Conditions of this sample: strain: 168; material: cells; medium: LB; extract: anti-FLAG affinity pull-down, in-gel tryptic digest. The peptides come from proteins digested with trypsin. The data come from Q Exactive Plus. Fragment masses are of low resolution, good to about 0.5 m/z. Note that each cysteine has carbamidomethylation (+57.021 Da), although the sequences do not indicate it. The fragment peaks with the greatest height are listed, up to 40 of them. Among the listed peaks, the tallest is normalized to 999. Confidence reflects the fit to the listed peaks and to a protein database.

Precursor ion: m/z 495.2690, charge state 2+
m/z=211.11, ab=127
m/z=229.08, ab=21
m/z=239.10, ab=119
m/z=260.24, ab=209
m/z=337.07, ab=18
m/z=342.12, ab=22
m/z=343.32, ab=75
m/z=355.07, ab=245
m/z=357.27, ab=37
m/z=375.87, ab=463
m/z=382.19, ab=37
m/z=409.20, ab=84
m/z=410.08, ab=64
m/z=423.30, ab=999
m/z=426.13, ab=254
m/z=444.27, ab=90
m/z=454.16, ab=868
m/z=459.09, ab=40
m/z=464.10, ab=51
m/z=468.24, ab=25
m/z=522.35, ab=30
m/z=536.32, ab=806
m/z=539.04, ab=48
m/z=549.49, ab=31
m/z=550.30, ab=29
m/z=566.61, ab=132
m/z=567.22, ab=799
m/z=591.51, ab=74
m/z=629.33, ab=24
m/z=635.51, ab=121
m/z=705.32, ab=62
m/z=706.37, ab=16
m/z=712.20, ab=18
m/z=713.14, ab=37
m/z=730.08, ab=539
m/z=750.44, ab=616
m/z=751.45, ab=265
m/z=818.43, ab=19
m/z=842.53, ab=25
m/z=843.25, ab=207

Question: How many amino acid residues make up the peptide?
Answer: The peptide has 8 residues.

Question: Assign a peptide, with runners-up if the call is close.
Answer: (-17.03)-QDQVLYLK [99%]

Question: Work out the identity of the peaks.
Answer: 260.24 -> y_2 +LK | 423.30 -> y_3 +Y | 536.32 -> y_4 +L | 635.51 -> y_5 +V | 382.19 -> y_6++ +Q | 355.07 -> b_3 +(-17.03)-QDQ | 454.16 -> b_4 +V | 567.22 -> b_5 +L | 730.08 -> b_6 +Y | 843.25 -> b_7 +L | 337.07 -> b_3-H2O | 712.20 -> b_6-H2O | 713.14 -> b_6-NH3 | 426.13 -> a_4

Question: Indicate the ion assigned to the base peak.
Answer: mz=423.30; ion=y_3; description=the last 3 residues (YLK), charge 1+

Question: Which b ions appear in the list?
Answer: b3, b4, b5, b6 and b7.

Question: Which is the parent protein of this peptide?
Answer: Cell wall-associated protease (wprA, P54423), residues 787 to 794.